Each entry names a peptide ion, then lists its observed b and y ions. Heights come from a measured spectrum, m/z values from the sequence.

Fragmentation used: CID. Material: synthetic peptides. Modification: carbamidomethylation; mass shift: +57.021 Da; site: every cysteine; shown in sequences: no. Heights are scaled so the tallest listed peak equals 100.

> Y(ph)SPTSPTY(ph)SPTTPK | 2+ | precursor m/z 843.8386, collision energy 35
244.166 3 y2
345.213 5 y3
437.191 2 y7^2+
487.715 3 y8^2+
529.169 19 b4
536.242 2 y9^2+
543.314 12 y5
579.758 28 y10^2+
616.201 16 b5
630.346 21 y6
678.808 100 y12^2+
713.254 7 b6
722.324 4 y13^2+
814.302 10 b7
873.375 3 y7
974.423 3 y8
1057.332 9 b8
1071.476 100 y9
1144.364 7 b9
1158.508 54 y10
1241.416 2 b10
1259.556 2 y11
1342.464 2 b11
1443.512 8 b12

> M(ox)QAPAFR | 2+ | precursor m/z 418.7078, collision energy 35
175.119 2 y1
245.642 3 y4^2+
276.101 33 b2
322.187 2 y2
347.138 42 b3
393.224 3 y3
490.277 100 y4
561.314 67 y5
662.297 2 b6
689.373 3 y6

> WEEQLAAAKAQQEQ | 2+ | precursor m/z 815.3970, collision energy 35
276.119 12 y2
316.129 16 b2
445.172 7 b3
514.264 2 b9^2+
529.285 12 y10^2+
573.230 9 b4
593.315 5 y11^2+
603.273 5 y5
613.812 9 b11^2+
657.836 19 y12^2+
677.841 35 b12^2+
686.314 47 b5
722.357 9 y13^2+
731.368 7 y6
742.362 100 b13^2+
757.352 7 b6
899.426 14 b8
1057.564 5 y10
1098.558 53 b10
1185.622 5 y11
1226.616 44 b11
1314.665 9 y12
1354.675 70 b12

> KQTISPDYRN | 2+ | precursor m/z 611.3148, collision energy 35
257.161 31 b2
328.192 41 b6^2+
376.172 7 y6^2+
452.225 100 y3
471.293 10 b4
483.238 3 y8^2+
545.288 14 b9^2+
547.267 17 y9^2+
558.325 17 b5
567.252 28 y4
664.305 21 y5
751.337 31 y6
770.404 79 b7
864.421 10 y7
965.469 59 y8
1093.527 21 y9

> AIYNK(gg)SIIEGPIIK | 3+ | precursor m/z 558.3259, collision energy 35
185.128 9 b2
260.197 3 y2
264.181 1 y5^2+
328.703 2 y6^2+
348.192 5 b3
352.690 1 b5^2+
373.281 2 y3
385.245 61 y7^2+
396.206 6 b6^2+
441.787 6 y8^2+
452.748 26 b7^2+
462.235 6 b4
470.334 14 y4
485.303 6 y9^2+
509.290 37 b8^2+
527.355 100 y5
573.811 25 b9^2+
602.322 12 b10^2+
606.372 5 y10^2+
650.848 1 b11^2+
656.398 84 y6
663.393 10 y11^2+
704.373 10 b5
707.390 8 b12^2+
744.925 91 y12^2+
763.932 11 b13^2+
769.482 72 y7
791.405 14 b6
801.467 1 y13^2+
882.566 4 y8
904.489 39 b7
969.598 1 y9
1017.573 4 b8

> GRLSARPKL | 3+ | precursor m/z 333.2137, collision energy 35
132.102 12 y1
214.130 2 b2
321.196 50 b6^2+
327.214 100 b3
357.250 4 y3
369.722 4 b7^2+
392.756 12 y7^2+
433.770 88 b8^2+

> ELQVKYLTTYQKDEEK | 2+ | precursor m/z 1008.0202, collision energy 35
371.193 16 b3
405.198 5 y3
470.261 11 b4
488.279 3 b8^2+
520.225 24 y4
538.803 2 b9^2+
620.335 3 b10^2+
627.814 3 y10^2+
648.320 11 y5
748.411 3 b12^2+
761.419 29 b6
773.393 13 y12^2+
776.378 11 y6
805.925 13 b13^2+
822.928 30 y13^2+
870.446 13 b14^2+
874.503 27 b7
886.957 11 y14^2+
934.967 35 b15^2+
939.442 25 y7
943.499 68 y15^2+
975.551 22 b8
1040.490 35 y8
1076.599 13 b9
1141.537 65 y9
1239.662 3 b10
1254.621 46 y10
1367.721 5 b11
1417.685 100 y11
1495.816 8 b12
1545.780 29 y12
1610.842 14 b13
1644.848 16 y13
1739.885 8 b14
1868.928 3 b15

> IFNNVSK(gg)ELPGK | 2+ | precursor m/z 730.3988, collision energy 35
261.160 9 b2
301.187 67 y3
375.203 5 b3
393.229 2 y6^2+
414.271 19 y4
459.246 3 b7^2+
486.280 3 y8^2+
489.246 7 b4
523.767 3 b8^2+
543.314 22 y5
580.309 10 b9^2+
588.314 24 b5
600.323 30 y10^2+
628.835 5 b10^2+
657.346 9 b11^2+
673.857 100 y11^2+
675.346 16 b6
785.452 16 y6
872.484 75 y7
917.484 14 b7
971.552 21 y8
1046.526 17 b8
1085.595 16 y9
1159.611 84 b9
1199.638 14 y10
1256.663 2 b10
1313.685 7 b11

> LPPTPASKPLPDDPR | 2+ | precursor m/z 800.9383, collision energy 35
272.172 57 y2
387.199 3 y3
409.245 1 b4
512.775 1 y9^2+
577.334 2 b6
596.820 6 y11^2+
599.278 4 y5
664.366 1 b7
695.870 8 y13^2+
744.396 14 y14^2+
792.461 20 b8
809.415 5 y7
937.510 2 y8
1002.598 3 b10
1024.542 1 y9
1192.632 6 y11
1214.678 8 b12
1293.680 2 y12
1329.705 100 b13
1390.733 7 y13

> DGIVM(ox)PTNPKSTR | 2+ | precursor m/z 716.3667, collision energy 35
276.167 1 y2
286.140 12 b3
363.199 6 y3
385.208 6 b4
402.222 1 y7^2+
450.749 11 y8^2+
524.266 29 y9^2+
532.244 12 b5
573.800 31 y10^2+
588.346 14 y5
629.296 1 b6
630.342 5 y11^2+
658.853 60 y12^2+
702.389 6 y6
730.344 1 b7
803.437 1 y7
844.387 4 b8
900.490 100 y8
1047.525 28 y9
1069.535 2 b10
1146.594 7 y10
1156.567 2 b11

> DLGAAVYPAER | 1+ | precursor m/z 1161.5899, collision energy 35
472.251 4 y4
527.282 1 b6
635.315 2 y5
690.346 2 b7
734.383 1 y6
805.420 2 y7
876.457 1 y8
933.479 5 y9
1046.563 100 y10

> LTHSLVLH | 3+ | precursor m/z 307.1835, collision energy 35
156.077 6 y1
184.618 2 y3^2+
220.119 1 b4^2+
269.161 4 y2
276.661 4 b5^2+
284.676 6 y5^2+
326.195 2 b6^2+
352.198 3 b3
353.206 9 y6^2+
368.229 15 y3
403.730 100 y7^2+
439.230 2 b4
481.313 2 y4
568.345 2 y5